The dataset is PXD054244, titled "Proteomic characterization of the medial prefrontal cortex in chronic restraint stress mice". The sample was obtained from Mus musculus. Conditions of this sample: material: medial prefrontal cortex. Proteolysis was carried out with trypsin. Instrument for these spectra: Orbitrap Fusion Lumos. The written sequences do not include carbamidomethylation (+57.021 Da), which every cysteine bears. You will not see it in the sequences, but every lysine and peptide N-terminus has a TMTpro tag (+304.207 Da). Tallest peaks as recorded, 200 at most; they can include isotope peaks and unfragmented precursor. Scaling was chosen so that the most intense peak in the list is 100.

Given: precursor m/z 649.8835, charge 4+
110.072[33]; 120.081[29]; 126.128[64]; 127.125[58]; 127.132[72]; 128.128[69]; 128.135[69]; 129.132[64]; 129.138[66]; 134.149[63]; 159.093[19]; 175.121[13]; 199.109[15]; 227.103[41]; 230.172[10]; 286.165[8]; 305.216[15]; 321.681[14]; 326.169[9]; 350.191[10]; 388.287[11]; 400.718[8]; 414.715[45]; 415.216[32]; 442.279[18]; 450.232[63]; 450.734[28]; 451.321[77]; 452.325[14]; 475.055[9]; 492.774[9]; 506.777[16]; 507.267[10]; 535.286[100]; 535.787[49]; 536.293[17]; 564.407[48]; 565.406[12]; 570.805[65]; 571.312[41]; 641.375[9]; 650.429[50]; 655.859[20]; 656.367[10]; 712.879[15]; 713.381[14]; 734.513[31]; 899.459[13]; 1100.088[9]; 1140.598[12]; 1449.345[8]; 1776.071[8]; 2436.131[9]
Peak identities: y1 (451.321); y2 (564.407); y4 (734.513); b1 (442.279); b2^2+ (286.165); b3^2+ (321.681); b4^2+ (350.191); b5^2+ (414.715); b6 (899.459); b6^2+ (450.232); b7^2+ (506.777); b8^2+ (535.286); b9 (1140.598); b9^2+ (570.805); b11^2+ (655.859); b12^2+ (712.879); PE-28 internal (199.109); PE internal (227.103); immonium H (110.072); intact tag (305.216); reporter ion (126.128); reporter ion (127.125); reporter ion (127.132); reporter ion (128.128); reporter ion (128.135); reporter ion (129.132); reporter ion (129.138); reporter ion (134.149); b5^2+ 13C (415.216); b6^2+ 13C (450.734); y1 13C (452.325); b8^2+ 13C (535.787); b8^2+ 13C2 (536.293); y2 13C (565.406); b12^2+ 13C (713.381)
Best candidate: HEAGEALGAIGNPEVLGLLK (firm)
Matched intensity: 83%
Protein match: Deoxyhypusine hydroxylase (Dohh, Q99LN9)
Location: 89-108
Observed mass: 2595.505 Da
Residues whose order the peaks leave open: I10-G11, P13-L16, G17-L18